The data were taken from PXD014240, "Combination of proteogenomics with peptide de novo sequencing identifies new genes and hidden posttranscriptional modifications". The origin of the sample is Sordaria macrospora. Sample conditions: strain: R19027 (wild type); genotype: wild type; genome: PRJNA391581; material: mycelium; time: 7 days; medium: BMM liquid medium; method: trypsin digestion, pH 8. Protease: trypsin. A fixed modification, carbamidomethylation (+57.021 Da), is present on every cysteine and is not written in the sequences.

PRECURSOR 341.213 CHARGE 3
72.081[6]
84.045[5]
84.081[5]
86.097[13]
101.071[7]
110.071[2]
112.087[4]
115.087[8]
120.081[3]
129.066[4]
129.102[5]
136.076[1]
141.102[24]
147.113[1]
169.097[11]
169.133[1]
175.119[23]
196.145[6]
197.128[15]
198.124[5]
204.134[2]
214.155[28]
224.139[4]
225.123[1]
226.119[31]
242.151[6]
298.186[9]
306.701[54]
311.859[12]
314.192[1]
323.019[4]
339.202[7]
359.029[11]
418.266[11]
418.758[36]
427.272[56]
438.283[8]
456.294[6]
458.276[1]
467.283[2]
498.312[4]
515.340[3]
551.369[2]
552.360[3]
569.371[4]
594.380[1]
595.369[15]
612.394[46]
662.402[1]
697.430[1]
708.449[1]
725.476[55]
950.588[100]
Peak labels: y_8 (950.588), y_7 2+ (427.272), y_6 (725.476), y_5 2+ (306.701), y_5 (612.394), y_7-NH3 2+ (418.758), int. PQ (226.119), int. QI-CO (214.155), a_2 (141.102), y_1 (175.119), y_5-NH3 (595.369), imm(L/I) (86.097), b_2 (169.097), y_5-NH3 2+ (298.186), int. PALR (438.283), int. PQI (339.202), imm(Q) (101.071), int. QI (242.151), int. PQ-CO (198.124), imm(Q-NH3) (84.045), y_4-NH3 (498.312), imm(R-NH3) (112.087), y_4 (515.340), y_8-NH3 2+ (467.283), y_6-NH3 (708.449), y_2-NH3 (314.192)
Candidates, best first:
  APQIPALRR, 99%
Modifications: none
Formula: C45H80N16O11
Calculated monoisotopic mass: 1020.6192 Da
Share of listed intensity explained: 82%
Protein: AMMECR1 domain-containing protein (SMACR_06406, A0A8S8ZHC6)